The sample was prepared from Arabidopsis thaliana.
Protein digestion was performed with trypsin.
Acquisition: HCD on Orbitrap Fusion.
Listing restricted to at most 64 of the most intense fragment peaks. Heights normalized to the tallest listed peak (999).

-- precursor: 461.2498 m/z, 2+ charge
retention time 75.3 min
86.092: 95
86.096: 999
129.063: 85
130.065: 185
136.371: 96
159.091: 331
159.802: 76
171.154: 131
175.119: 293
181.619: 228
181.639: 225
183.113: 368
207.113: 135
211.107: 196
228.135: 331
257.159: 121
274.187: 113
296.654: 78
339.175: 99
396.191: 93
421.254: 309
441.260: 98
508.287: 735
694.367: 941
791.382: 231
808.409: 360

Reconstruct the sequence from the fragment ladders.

For the precursor at m/z 461.2498 in charge state 2+, the neutral mass is 920.485 Da.

Here is the y series, read from the C-terminus and starting from water plus a proton (19.018):
y1 175.119: +156.101 = R
y2 274.187: +99.068 = V
y3 421.254: +147.067 = F
y4 508.287: +87.033 = S
y5 694.367: +186.080 = W
y6 808.409: +114.042 = N
From the final y ion to the full peptide (MH+): 113.08 = L/I

Match = LNWSFVR, mass (calc.) = 920.487 Da. These steps cannot tell L from I.

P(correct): 99%
Assignments: 175.119 y1, 274.187 y2, 421.254 y3, 508.287 y4, 694.367 y5, 808.409 y6, 228.135 b2, 257.159 y2-17, 339.175 y5-17^2+, 791.382 y6-17, 396.191 y6-17^2+, 211.107 b2-17, 86.096 immonium L/I, 159.091 immonium W